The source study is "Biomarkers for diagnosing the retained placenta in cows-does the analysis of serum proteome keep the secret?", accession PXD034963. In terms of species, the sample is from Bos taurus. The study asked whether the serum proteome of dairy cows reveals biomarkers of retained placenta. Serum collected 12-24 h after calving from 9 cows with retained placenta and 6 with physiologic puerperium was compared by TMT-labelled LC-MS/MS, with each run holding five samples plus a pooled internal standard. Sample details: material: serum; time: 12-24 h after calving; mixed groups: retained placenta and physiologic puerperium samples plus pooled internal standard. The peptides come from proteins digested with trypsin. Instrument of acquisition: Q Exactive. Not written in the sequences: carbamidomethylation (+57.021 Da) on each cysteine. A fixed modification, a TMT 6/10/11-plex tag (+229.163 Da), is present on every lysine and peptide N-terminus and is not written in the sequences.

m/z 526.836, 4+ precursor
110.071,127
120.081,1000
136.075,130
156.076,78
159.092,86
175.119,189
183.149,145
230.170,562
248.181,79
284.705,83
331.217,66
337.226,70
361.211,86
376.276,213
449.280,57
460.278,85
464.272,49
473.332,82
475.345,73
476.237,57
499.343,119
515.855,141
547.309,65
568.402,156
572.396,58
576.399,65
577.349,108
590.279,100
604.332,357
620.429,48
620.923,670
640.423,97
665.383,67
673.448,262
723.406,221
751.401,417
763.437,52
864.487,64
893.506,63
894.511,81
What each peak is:
ion	m/z
y1	376.28
y2	475.35
y4	673.45
y4^2+	337.23
y5^2+	515.86
y6^2+	572.40
y7^2+	620.92
b1	361.21
b2	460.28
b3	547.31
b4	604.33
b5	751.40
b6	864.49
a5	723.41
internal PLK	568.40
imm F	120.08
intact tag	230.17
Best candidate: MVSGFIPLKPTVK
Estimated confidence: 0.99
Intensity explained: 69%; Backbone bonds with an ion: 11 of 12; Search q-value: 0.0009; Protein match: Alpha-2-macroglobulin (A2M, Q7SIH1); Organism: Bos taurus